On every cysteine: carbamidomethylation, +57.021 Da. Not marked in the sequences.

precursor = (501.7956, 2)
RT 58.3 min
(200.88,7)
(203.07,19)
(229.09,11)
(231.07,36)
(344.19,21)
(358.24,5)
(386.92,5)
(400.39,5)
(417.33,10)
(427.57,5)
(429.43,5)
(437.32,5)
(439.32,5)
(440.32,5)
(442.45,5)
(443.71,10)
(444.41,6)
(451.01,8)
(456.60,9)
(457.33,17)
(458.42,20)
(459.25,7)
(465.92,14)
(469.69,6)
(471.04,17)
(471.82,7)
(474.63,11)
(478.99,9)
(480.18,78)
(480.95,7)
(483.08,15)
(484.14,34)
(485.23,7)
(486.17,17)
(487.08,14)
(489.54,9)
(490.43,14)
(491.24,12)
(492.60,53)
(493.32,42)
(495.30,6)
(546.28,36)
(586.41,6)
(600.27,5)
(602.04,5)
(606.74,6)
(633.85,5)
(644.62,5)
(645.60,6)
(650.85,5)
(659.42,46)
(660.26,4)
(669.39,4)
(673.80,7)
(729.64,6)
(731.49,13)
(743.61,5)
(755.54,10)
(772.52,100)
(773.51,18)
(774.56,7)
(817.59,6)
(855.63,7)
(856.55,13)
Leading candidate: TELLEK[Carbamyl]VK
Assignment confidence: fairly confident, 85%
Runners-up: none close
Elemental formula: C44H79N11O15
Precursor mass error: +0.9 ppm
Backbone bonds with an ion: 5 of 7
Source protein: UTP--glucose-1-phosphate uridylyltransferase (gtaB, Q05852)
Location: 84-91
Precursor neutral mass: 1001.577 Da
Residues the ladder does not order: T1-E2, K6-V7
Fragment matches:
  417.33 y3
  546.28 y4
  659.42 y5
  772.52 y6
  231.07 b2
  344.19 b3
  457.33 b4
  586.41 b5
  856.55 b7
  229.09 y2-NH3
  755.54 y6-NH3
  439.32 b4-H2O
  203.07 a2
  492.60 parent-H2O^2
  660.26 y5+i
  773.51 y6+i

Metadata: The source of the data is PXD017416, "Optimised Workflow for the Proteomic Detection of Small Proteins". This one is from Bacillus subtilis subsp. subtilis str. 168. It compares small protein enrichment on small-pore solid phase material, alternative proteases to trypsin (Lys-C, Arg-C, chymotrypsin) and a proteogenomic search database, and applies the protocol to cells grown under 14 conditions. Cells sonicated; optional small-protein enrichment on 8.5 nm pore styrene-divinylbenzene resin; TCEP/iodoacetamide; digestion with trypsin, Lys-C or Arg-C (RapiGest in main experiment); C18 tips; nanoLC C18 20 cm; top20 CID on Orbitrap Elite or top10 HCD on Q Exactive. Recorded for this sample: strain: 168 trp+; material: cells; extract: Lys-C digest; method: LTQ Orbitrap Elite, CID. Proteins were subjected to digestion with trypsin. Peptide fragmentation: CID. MS2 resolution: low (0.5 m/z tolerance).